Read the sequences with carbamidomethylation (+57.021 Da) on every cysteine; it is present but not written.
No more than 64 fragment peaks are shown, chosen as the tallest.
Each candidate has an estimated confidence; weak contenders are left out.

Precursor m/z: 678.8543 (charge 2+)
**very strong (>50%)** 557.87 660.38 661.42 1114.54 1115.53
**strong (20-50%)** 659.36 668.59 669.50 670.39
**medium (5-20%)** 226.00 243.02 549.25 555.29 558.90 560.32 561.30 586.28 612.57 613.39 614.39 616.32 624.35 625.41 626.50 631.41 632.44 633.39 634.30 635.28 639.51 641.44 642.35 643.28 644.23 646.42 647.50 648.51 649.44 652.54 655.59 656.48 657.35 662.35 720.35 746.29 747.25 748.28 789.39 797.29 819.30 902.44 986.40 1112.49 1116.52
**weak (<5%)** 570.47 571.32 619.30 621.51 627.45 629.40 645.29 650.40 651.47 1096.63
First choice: NQPDLNDATIKK
ID confidence: 90%
Modified residues: none
Molecular formula: C57H97N17O21
Calculated monoisotopic mass: 1355.7045 Da
Precursor error: -7.7 ppm
Explained intensity: 33%
Bond coverage: 4 of 11
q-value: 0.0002
Measured neutral mass: 1355.694 Da
Residues whose order the peaks leave open: N1-Q2, P3-D4, N6-D7, A8-K12
Interpreted peaks: 226.00 b2-NH3; 243.02 b2; 557.87 y10++; 560.32 y5; 561.30 y5 isotope; 789.39 y7; 797.29 b7; 902.44 y8; 1096.63 y10-H2O; 1114.54 y10; 1115.53 y10 isotope

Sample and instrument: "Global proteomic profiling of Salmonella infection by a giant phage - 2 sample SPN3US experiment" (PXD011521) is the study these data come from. Proteins were subjected to digestion with trypsin. What were the spectra measured on? LTQ Orbitrap Velos. The fragment scans are low resolution (about ±0.5 m/z).